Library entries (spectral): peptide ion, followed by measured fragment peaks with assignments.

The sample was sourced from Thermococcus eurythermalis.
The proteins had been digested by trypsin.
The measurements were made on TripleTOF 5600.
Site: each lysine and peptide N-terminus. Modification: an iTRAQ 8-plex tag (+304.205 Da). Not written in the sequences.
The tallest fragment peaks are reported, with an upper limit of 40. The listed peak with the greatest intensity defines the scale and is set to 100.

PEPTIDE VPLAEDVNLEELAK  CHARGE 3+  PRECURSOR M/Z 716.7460
peak_mz 136.0742 abundance 11 | peak_mz 141.0899 abundance 14 | peak_mz 143.1012 abundance 15 | peak_mz 145.0984 abundance 8 | peak_mz 147.1078 abundance 19 |
peak_mz 163.1084 abundance 11 | peak_mz 166.1027 abundance 9 | peak_mz 187.1071 abundance 13 | peak_mz 201.1806 abundance 20 | peak_mz 203.1841 abundance 14 |
peak_mz 219.1939 abundance 17 | peak_mz 221.1938 abundance 16 | peak_mz 259.0898 abundance 8 | peak_mz 304.2297 abundance 7 | peak_mz 305.2110 abundance 19 |
peak_mz 357.1781 abundance 8 ann internal NLE | peak_mz 376.2845 abundance 9 ann a1 | peak_mz 404.2747 abundance 100 ann b1 | peak_mz 418.2965 abundance 12 | peak_mz 440.2721 abundance 12 |
peak_mz 451.3084 abundance 34 | peak_mz 451.3318 abundance 17 | peak_mz 511.2956 abundance 8 | peak_mz 522.3411 abundance 22 | peak_mz 522.3605 abundance 9 ann y2 |
peak_mz 533.3129 abundance 11 | peak_mz 625.3246 abundance 10 ann internal PLAEDV | peak_mz 635.4124 abundance 10 | peak_mz 685.4365 abundance 15 | peak_mz 685.4669 abundance 15 ann b4 |
peak_mz 739.3707 abundance 13 | peak_mz 745.4308 abundance 7 | peak_mz 764.4576 abundance 11 | peak_mz 798.3679 abundance 9 | peak_mz 844.4990 abundance 9 |
peak_mz 893.5301 abundance 8 ann y5 | peak_mz 929.5044 abundance 30 | peak_mz 929.5417 abundance 25 ann b6 | peak_mz 1028.6018 abundance 8 ann b7 | peak_mz 1142.6262 abundance 9 ann b8
Certainty: confident